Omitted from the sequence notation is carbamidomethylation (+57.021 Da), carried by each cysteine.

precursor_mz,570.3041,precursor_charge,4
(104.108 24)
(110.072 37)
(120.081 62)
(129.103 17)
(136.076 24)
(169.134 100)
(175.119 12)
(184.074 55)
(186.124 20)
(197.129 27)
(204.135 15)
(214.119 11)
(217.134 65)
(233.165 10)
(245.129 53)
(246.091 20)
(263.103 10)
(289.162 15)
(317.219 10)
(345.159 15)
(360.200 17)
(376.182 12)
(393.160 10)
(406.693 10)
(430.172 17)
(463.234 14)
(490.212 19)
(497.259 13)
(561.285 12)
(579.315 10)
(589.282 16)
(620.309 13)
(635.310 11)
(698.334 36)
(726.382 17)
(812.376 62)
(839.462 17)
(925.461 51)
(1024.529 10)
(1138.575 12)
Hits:
#1 YEHVTLREPNTVIFDFLGK, fairly high
Mods: none
Calculated mass: 2277.1794 Da
Error: +3.5 ppm
Intensity explained: 26%
Bonds covered: 7 of 18
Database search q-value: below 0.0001
Protein's organism: Neurospora crassa
Order taken from the database: Y1-H3, V4-N10, T11-V12, D15-F16, G18-K19
Labelled peaks:
| m/z | ion |
|---|---|
| 204.135 | y2 |
| 317.219 | y3 |
| 579.315 | y5 |
| 726.382 | y6 |
| 839.462 | y7 |
| 430.172 | b3 |
| 620.309 | b10^2+ |
| 129.103 | y1-H2O |
| 186.124 | y2-H2O |
| 110.072 | imm. H |
| 120.081 | imm. F |
| 136.076 | imm. Y |

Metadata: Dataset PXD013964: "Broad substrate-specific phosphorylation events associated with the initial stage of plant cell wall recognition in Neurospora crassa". The material is from Neurospora crassa. Recorded for this sample: strain: FGSC 2489; genotype: wild type; medium: Vogel's salts, pre-grown on 2% sucrose; treatment: D-galacturonic acid + L-rhamnose; dose: 1 mM each; time: 2 minute. Peptides were generated by digestion with trypsin. The mass spectrometer used for acquisition was Q Exactive.